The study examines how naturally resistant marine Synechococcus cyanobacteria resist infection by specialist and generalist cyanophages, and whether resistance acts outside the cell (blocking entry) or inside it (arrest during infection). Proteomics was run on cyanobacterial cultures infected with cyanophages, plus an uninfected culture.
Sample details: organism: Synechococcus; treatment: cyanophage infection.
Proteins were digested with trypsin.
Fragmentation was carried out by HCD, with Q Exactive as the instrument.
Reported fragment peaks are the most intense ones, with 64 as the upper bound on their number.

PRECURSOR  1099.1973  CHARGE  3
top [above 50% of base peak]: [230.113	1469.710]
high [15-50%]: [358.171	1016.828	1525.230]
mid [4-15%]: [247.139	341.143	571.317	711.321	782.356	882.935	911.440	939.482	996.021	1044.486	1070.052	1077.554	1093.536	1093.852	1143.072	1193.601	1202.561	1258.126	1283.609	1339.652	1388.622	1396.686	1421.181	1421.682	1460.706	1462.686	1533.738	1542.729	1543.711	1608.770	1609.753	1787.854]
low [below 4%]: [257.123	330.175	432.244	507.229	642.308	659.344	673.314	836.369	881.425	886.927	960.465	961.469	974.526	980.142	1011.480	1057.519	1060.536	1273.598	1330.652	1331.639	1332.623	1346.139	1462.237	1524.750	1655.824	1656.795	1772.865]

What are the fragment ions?
571.32 is y5, 1057.52 is y9, 1283.61 is y11, 642.31 is y11++, 1396.69 is y12, 1608.77 is y14, 882.94 is y15++, 939.48 is y16++, 996.02 is y17++, 1077.55 is y18++, 1143.07 is y19++, 1193.60 is y20++, 1258.13 is y21++, 1339.65 is y22++, 1421.18 is y23++, 1469.71 is y24++, 980.14 is y24+++, 1533.74 is y25++, 230.11 is b2, 358.17 is b3, 911.44 is y8-NH3, 1330.65 is y22-H2O++, 1460.71 is y24-H2O++, 1525.23 is y25-NH3++, 341.14 is b3-NH3, 330.18 is a3, 257.12 is int(QQ), 1421.68 is y23++ isotope

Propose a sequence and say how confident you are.
TQQPYYETMYILRPDIPEEEVESHVTK
Match confidence: firm
Runners-up: none in contention